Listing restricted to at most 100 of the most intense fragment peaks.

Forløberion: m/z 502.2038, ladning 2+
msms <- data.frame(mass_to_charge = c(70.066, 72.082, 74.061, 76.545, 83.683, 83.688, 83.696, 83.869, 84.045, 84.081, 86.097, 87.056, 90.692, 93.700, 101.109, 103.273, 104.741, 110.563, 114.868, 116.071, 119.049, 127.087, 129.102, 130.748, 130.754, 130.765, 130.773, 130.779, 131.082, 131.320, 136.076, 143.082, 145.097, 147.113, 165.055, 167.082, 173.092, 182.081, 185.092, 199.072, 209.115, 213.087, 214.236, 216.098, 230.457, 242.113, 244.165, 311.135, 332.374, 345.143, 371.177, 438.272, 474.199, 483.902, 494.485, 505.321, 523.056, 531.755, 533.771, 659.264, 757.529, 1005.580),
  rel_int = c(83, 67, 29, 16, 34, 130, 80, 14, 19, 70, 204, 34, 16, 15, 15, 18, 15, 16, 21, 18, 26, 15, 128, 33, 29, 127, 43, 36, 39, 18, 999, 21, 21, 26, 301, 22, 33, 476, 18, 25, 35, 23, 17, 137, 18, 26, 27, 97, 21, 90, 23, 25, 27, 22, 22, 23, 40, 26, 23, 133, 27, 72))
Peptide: NTDPSGSYY
Certainty: 90%
PTMs: none; Chemical formula: C43H58N10O18; Theoretical neutral mass: 1002.3931 Da; Precursor mass error: -0.0 ppm; Backbone bonds with an ion: 3 of 8; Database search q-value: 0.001; Protein's organism: Homo sapiens; Precursor neutral mass: 1002.393 Da; Stretches of unproven order: N1-T2, D3-S7
Fragment annotation: 70.066 -> immonium P | 74.061 -> immonium T | 87.056 -> a1 | 136.076 -> immonium Y | 167.082 -> PS-H2O internal | 182.081 -> y1 | 185.092 -> PS internal | 199.072 -> b2-NH3 | 213.087 -> DP internal | 216.098 -> b2 | 242.113 -> PSG internal | 345.143 -> y2 | 659.264 -> b7

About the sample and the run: The sample was obtained from Homo sapiens. Sample conditions: material: ovarian tumor tissue; clinical group: high-grade serous ovarian carcinoma; extract: MHC class I immunoprecipitated peptides (W6/32). Keep in mind that nobody digested this sample with a protease before measuring it. Mass spectrometer: Q Exactive HF.